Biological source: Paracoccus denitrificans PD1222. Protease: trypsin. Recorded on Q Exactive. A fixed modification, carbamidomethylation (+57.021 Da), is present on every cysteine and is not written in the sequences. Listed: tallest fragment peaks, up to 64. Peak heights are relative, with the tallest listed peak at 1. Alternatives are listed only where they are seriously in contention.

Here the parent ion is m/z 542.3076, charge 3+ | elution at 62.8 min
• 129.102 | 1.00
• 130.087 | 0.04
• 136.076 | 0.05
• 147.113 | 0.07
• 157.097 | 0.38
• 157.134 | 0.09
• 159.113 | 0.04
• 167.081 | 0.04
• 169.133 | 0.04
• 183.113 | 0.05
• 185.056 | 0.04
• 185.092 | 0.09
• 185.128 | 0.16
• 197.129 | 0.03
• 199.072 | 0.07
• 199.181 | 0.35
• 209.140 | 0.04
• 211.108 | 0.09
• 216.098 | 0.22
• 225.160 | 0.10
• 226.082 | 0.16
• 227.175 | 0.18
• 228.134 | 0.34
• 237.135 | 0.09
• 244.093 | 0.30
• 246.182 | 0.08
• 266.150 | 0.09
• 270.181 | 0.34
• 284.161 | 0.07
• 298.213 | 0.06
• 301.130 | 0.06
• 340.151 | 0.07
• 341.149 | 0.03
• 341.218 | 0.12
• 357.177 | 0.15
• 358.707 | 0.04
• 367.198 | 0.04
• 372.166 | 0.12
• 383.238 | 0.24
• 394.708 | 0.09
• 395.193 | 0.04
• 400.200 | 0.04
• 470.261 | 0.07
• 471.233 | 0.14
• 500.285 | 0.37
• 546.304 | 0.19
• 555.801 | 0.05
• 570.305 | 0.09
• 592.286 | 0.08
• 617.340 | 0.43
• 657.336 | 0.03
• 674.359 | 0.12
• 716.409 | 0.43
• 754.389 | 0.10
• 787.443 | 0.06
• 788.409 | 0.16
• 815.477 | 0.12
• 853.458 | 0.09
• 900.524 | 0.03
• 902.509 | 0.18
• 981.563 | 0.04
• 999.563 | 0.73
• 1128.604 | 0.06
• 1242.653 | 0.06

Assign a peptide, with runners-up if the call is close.
#1 GVILNEPSVVAYHVK [near certain]

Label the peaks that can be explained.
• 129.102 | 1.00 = a2
• 130.087 | 0.04 = y1-NH3
• 136.076 | 0.05 = Imm-Y
• 147.113 | 0.07 = y1
• 157.097 | 0.38 = b2
• 157.134 | 0.09 = unassigned
• 159.113 | 0.04 = unassigned
• 167.081 | 0.04 = internal-PS-H2O
• 169.133 | 0.04 = unassigned
• 183.113 | 0.05 = unassigned
• 185.056 | 0.04 = unassigned
• 185.092 | 0.09 = internal-PS
• 185.128 | 0.16 = unassigned
• 197.129 | 0.03 = unassigned
• 199.072 | 0.07 = unassigned
• 199.181 | 0.35 = internal-IL-CO
• 209.140 | 0.04 = internal-HV-CO
• 211.108 | 0.09 = unassigned
• 216.098 | 0.22 = internal-NE-CO
• 225.160 | 0.10 = unassigned
• 226.082 | 0.16 = internal-NE-H2O
• 227.175 | 0.18 = internal-IL
• 228.134 | 0.34 = internal-LN
• 237.135 | 0.09 = internal-HV
• 244.093 | 0.30 = internal-NE
• 246.182 | 0.08 = y2
• 266.150 | 0.09 = internal-PSV-H2O
• 270.181 | 0.34 = b3
• 284.161 | 0.07 = internal-PSV
• 298.213 | 0.06 = unassigned
• 301.130 | 0.06 = internal-YH
• 340.151 | 0.07 = unassigned
• 341.149 | 0.03 = unassigned
• 341.218 | 0.12 = internal-ILN
• 357.177 | 0.15 = internal-LNE
• 358.707 | 0.04 = y6++
• 367.198 | 0.04 = unassigned
• 372.166 | 0.12 = internal-AYH
• 383.238 | 0.24 = y3
• 394.708 | 0.09 = unassigned
• 395.193 | 0.04 = unassigned
• 400.200 | 0.04 = internal-YHV
• 470.261 | 0.07 = internal-ILNE
• 471.233 | 0.14 = internal-VAYH
• 500.285 | 0.37 = y9++
• 546.304 | 0.19 = y4
• 555.801 | 0.05 = y10-H2O++
• 570.305 | 0.09 = unassigned
• 592.286 | 0.08 = unassigned
• 617.340 | 0.43 = y5
• 657.336 | 0.03 = unassigned
• 674.359 | 0.12 = unassigned
• 716.409 | 0.43 = y6
• 754.389 | 0.10 = unassigned
• 787.443 | 0.06 = unassigned
• 788.409 | 0.16 = unassigned
• 815.477 | 0.12 = y7
• 853.458 | 0.09 = unassigned
• 900.524 | 0.03 = unassigned
• 902.509 | 0.18 = y8
• 981.563 | 0.04 = unassigned
• 999.563 | 0.73 = y9
• 1128.604 | 0.06 = y10
• 1242.653 | 0.06 = unassigned
Probably mixed in: ALLLGQGLSGR/2 at m/z 542.83, with b2 185.13, b3 298.21, y7 674.36, y8 787.44, y9 900.52